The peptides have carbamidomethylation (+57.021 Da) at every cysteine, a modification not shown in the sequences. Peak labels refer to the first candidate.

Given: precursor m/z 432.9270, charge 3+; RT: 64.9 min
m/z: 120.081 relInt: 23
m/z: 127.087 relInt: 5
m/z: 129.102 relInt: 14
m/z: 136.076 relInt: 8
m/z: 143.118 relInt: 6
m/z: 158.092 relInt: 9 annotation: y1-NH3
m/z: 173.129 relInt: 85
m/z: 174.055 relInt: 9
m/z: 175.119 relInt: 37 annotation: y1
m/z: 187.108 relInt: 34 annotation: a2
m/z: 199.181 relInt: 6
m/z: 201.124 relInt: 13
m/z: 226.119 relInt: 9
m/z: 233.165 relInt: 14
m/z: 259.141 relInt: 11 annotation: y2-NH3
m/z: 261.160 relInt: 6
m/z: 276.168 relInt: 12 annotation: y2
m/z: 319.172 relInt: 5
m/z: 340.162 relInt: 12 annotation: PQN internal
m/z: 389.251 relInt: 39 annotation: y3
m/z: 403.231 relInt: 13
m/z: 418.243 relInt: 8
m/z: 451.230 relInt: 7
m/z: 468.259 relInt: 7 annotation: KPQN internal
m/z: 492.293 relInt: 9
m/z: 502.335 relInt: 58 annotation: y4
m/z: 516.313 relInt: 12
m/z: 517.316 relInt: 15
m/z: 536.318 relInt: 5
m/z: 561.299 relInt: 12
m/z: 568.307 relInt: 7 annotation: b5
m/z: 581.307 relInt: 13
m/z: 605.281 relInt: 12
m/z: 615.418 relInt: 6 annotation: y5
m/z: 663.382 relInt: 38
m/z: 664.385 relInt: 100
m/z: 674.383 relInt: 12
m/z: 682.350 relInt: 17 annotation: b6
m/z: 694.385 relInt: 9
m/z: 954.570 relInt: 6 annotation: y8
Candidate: DVKPQNILITR (confident)
Modifications: none
Chemical formula: C57H101N17O17
Monoisotopic mass: 1295.7561 Da
Precursor mass error: +2.3 ppm
Matched intensity: 35%
Bond coverage: 7 of 10
Protein match: Serine/threonine-protein kinase PknH (pknH, P9WI71)
Location: 139-149
Protein's organism: Mycobacterium tuberculosis
Observed mass: 1295.759 Da

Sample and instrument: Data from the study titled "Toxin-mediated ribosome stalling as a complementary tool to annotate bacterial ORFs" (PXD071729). The sample analysed here came from Mycobacterium tuberculosis H37Rv. Enzyme: trypsin. Data acquired on Orbitrap Eclipse.